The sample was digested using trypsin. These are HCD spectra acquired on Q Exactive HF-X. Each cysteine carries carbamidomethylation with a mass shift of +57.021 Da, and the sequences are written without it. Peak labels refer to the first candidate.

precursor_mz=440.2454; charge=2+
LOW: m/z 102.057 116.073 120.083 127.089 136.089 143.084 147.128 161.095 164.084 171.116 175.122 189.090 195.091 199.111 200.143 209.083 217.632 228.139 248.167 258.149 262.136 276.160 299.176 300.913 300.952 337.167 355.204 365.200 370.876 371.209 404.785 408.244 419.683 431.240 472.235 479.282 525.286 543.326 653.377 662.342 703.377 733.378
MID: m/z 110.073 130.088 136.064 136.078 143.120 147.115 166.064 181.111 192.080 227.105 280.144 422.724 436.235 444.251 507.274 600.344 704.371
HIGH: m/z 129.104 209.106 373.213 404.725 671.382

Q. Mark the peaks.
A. 147.115 y1 +K, 276.160 y2 +E, 373.213 y3 +P, 444.251 y4 +A, 543.326 y5 +V, 600.344 y6 +G, 671.382 y7 +A, 404.725 y8++ +H, 209.106 b2 +AH, 280.144 b3 +A, 337.167 b4 +G, 436.235 b5 +V, 507.274 b6 +A, 733.378 b8 +PE, 129.104 y1-H2O, 130.088 y1-NH3, 258.149 y2-H2O, 355.204 y3-H2O, 653.377 y7-H2O, 262.136 b3-H2O, 181.111 a2, 408.244 a5, 479.282 a6, 431.240 prec-H2O++, 143.120 int(VA-CO), 171.116 int(VA), 199.111 int(PE-CO), 227.105 int(PE), 228.139 int(AGV), 299.176 int(AGVA), 365.200 int(HAGV), 102.057 imm E, 110.073 imm H

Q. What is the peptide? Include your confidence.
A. AHAGVAPEK [0.99]

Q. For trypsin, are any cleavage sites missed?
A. Missed sites: 0.